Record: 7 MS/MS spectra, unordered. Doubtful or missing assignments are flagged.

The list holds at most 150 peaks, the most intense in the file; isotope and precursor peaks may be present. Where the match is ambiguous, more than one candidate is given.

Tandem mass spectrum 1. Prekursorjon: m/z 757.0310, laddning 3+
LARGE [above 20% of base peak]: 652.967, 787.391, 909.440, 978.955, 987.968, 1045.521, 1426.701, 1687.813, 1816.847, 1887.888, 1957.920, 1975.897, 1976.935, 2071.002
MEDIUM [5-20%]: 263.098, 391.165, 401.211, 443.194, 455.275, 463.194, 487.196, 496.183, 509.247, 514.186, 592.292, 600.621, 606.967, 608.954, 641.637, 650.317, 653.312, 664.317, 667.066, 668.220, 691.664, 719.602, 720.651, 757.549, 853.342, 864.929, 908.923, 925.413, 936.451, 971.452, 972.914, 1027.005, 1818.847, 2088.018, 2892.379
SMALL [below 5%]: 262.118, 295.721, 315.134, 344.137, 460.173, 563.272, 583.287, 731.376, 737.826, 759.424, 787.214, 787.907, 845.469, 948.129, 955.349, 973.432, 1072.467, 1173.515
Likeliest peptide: KPLDYVQDHSSGVFNEASLY
Conf.: medium
Annotated peaks: 592.292 b10(2+); 664.317 b12(2+); 1426.701 b13; 787.391 b14(2+); 1687.813 b15; 1816.847 b16; 908.923 b16(2+); 1887.888 b17; 987.968 b18(2+); 2088.018 b19; 583.287 b10-18(2+); 1957.920 b18-17; 978.955 b18-18(2+); 2071.002 b19-17; 262.118 int. FN; 391.165 int. FNE

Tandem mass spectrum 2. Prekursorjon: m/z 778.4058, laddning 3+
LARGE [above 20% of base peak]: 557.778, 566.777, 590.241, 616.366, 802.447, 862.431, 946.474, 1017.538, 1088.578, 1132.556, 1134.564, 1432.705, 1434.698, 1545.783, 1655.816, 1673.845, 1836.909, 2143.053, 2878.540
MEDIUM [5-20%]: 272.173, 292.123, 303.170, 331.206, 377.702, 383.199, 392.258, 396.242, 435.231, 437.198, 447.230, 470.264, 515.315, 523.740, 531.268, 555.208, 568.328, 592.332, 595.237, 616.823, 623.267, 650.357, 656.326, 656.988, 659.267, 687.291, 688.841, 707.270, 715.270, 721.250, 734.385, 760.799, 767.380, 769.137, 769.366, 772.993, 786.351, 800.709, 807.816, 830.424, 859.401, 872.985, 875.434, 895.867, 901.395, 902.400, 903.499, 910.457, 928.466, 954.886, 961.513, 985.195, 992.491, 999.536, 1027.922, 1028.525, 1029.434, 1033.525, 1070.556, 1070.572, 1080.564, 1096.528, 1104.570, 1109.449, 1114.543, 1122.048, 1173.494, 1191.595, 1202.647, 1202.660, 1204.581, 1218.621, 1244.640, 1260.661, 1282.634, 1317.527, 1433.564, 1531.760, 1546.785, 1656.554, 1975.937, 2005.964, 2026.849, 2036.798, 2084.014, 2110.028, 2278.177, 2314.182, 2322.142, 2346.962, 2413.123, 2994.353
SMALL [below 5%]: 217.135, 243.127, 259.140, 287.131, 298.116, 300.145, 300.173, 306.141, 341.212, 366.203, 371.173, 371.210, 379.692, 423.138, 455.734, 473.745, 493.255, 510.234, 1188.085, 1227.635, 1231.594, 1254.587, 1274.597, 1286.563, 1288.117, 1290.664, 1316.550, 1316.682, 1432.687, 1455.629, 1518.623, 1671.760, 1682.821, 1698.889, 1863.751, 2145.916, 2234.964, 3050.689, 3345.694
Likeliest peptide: unidentified

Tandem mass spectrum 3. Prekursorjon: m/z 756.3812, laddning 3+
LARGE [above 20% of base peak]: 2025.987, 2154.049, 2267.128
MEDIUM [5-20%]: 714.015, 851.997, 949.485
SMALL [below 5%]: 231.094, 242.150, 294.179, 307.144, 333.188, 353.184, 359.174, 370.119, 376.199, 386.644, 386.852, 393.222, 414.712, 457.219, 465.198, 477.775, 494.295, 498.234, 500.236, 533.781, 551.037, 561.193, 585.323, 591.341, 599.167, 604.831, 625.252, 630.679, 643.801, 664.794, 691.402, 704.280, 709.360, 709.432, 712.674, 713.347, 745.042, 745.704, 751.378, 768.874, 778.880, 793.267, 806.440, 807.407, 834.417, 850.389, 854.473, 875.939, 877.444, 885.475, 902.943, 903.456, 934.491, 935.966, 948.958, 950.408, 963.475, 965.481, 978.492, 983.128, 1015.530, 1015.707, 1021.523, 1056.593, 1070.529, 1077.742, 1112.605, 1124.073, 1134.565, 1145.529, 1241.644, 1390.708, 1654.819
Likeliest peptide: LQEEIQLKEEAENNLAAFR, carrying a sodium ion in place of a proton (+21.982 Da) at an undetermined site
Conf.: fairly high
Annotated peaks: 393.222 y3; 691.402 y6; 934.491 y8; 1134.565 y10; 1654.819 y14; 948.958 y16(2+); 2025.987 y17; 2154.049 y18; 242.150 b2; 500.236 b4; 854.473 b7; 376.199 y3-17; 875.939 y15-17(2+); 353.184 b3-18; 2267.128 precursor

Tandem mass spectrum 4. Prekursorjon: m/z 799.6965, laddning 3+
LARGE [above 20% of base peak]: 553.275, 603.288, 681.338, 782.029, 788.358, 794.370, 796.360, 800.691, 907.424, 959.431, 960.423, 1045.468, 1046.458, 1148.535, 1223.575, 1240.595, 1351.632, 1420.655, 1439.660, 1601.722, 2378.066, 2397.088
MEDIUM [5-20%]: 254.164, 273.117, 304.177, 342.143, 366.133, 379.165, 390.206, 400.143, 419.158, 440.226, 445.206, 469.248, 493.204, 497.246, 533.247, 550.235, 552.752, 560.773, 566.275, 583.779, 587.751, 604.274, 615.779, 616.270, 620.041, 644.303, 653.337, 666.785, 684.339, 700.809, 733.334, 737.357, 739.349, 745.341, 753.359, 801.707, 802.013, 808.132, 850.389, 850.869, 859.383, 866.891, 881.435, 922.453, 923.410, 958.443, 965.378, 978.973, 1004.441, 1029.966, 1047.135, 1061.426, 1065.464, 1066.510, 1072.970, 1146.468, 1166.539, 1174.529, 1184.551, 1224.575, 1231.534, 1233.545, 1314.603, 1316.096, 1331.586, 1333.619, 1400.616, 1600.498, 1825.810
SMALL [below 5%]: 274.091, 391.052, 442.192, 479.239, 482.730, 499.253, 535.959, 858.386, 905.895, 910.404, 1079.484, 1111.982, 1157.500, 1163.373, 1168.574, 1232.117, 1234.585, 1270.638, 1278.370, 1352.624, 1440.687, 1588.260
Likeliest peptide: RPGGEPSPEGTTGQSYNQ(+0.98)YSQR
Conf.: fairly high
Alternative assignments: RPGGEPSPEGTTGQSYN(+0.98)QYSQR [very low]
Annotated peaks for the first candidate: 390.206 y3; 553.275 y4; 796.360 y6; 959.431 y7; 1046.458 y8; 1174.529 y9; 587.751 y9(2+); 1231.534 y10; 616.270 y10(2+); 666.785 y11(2+); 254.164 b2; 497.246 b5; 681.338 b7; 907.424 b9; 482.730 b10(2+); 533.247 b11(2+); 1166.539 b12; 583.779 b12(2+); 1223.575 b13; 1351.632 b14; 1601.722 b16; 858.386 b17(2+); 1004.441 b19(2+); 1111.982 b21(2+); 1157.500 y9-17; 479.239 b5-18; 445.206 b9-18(2+); 1148.535 b12-18; 603.288 b13-18(2+); 1333.619 b14-18; 1420.655 b15-18; 653.337 a7; 2397.088 precursor; 379.165 int. QSY; 493.204 int. QSYN; 1224.575 b13 13C; 1352.624 b14 13C

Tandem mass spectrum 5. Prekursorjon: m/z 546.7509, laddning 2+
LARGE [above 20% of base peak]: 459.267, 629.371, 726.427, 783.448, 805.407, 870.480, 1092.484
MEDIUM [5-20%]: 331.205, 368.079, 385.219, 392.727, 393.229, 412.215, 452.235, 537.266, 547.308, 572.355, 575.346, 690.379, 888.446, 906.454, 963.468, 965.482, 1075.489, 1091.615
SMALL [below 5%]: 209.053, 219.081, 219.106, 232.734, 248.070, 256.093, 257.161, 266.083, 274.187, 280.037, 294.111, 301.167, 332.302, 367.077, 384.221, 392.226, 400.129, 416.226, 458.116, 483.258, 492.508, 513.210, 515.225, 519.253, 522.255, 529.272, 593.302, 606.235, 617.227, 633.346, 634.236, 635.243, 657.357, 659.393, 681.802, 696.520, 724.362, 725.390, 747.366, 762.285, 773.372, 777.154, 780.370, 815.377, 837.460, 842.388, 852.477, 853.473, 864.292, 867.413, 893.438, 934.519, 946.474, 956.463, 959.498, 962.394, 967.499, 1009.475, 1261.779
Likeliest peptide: C(+119.00)SGPGLGAGVR
Conf.: fairly high
Annotated peaks: 274.187 y2; 331.205 y3; 459.267 y5; 572.355 y6; 629.371 y7; 726.427 y8; 783.448 y9; 392.226 y9(2+); 870.480 y10; 367.077 b3; 634.236 b6; 762.285 b8; 257.161 y2-17; 385.219 y4-17; 852.477 y10-18; 606.235 a6

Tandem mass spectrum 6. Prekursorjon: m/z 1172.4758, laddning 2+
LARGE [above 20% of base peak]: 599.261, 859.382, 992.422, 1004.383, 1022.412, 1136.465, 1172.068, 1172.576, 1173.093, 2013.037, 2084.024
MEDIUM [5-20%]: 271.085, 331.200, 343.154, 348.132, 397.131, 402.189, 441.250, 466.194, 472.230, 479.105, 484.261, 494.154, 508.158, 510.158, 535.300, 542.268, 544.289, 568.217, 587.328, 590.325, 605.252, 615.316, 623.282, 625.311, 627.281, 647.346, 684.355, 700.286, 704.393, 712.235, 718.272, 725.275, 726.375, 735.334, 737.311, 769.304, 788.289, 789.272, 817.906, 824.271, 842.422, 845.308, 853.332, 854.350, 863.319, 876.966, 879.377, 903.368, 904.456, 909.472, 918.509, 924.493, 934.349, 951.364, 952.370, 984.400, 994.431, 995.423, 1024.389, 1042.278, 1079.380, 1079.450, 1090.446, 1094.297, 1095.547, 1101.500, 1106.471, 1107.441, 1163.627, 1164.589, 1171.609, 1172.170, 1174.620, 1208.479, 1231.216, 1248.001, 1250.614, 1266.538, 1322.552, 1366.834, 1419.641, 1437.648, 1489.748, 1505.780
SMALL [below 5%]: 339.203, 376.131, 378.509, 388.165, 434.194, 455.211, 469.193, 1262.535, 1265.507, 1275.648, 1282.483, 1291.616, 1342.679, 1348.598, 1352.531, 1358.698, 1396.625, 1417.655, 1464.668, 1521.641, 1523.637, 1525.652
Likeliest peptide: SQC(+57.02)C(+57.02)SSLGAAWGSPC(+57.02)TLC(+57.02)QVD
Conf.: fairly high
Annotated peaks: 735.334 y6; 992.422 y8; 1079.450 y9; 1136.465 y10; 1322.552 y11; 1521.641 y14; 376.131 b3; 951.364 b9; 1022.412 b10; 1208.479 b11; 1265.507 b12; 1352.531 b13; 934.349 b9-17; 1004.383 b10-18; 348.132 a3

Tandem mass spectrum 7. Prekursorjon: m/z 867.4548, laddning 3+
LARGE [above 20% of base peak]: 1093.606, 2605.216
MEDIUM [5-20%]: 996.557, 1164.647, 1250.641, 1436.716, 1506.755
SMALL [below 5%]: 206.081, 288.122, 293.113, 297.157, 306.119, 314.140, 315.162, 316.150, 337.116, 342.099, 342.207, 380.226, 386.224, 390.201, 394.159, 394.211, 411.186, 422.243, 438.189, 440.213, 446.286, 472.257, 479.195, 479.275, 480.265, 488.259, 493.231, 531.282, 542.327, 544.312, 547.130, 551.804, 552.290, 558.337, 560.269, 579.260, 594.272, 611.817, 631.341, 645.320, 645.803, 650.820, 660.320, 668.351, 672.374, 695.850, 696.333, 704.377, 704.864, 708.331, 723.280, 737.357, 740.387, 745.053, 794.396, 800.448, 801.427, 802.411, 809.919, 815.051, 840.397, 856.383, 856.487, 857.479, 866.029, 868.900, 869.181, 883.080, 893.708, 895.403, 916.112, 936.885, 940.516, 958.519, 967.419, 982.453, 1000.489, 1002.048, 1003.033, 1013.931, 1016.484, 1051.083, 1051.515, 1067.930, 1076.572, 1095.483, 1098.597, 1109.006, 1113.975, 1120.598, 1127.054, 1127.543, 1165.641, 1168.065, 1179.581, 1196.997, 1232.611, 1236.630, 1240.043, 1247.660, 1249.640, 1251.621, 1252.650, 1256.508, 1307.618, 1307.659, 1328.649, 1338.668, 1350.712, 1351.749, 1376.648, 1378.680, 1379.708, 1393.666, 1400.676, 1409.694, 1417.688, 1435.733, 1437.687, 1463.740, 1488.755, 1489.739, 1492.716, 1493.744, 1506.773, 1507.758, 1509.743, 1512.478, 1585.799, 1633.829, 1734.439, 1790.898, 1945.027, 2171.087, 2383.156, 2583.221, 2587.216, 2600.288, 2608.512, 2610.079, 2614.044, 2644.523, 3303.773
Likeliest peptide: KNVSIN(+0.98)TVTYEWAPPVQNQALAR
Conf.: low
Alternative assignments: KNVSINTVTYEWAPPVQNQALAR picked at isotope +1 [very low]
Annotated peaks for the first candidate: 558.337 y5; 672.374 y6; 800.448 y7; 996.557 y9; 1093.606 y10; 1164.647 y11; 1350.712 y12; 740.387 y13(2+); 1236.630 y22(2+); 342.207 b3; 542.327 b5; 857.479 b8; 958.519 b9; 1250.641 b11; 1436.716 b12; 2171.087 b19; 1076.572 y10-17; 940.516 b9-18; 552.290 b10-18(2+); 1232.611 b11-18; 1489.739 b13-18; 794.396 b14-17(2+); 293.113 int. YE; 316.150 int. SIN(+0.98); 394.159 int. TYE; 422.243 int. PPVQ; 479.195 int. YEW; 493.231 int. VTYE; 1165.641 y11 13C

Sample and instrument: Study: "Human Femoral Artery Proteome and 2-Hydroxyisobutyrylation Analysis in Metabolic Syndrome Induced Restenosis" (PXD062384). The specimen is from Homo sapiens. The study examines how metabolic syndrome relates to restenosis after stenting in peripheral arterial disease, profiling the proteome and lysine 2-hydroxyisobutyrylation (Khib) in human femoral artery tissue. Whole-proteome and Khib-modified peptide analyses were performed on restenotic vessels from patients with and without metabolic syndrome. The enzyme used for digestion was trypsin. Analysis was carried out on timsTOF Pro. Processing: isotope clusters collapsed and converted to charge 1; other peaks left as measured.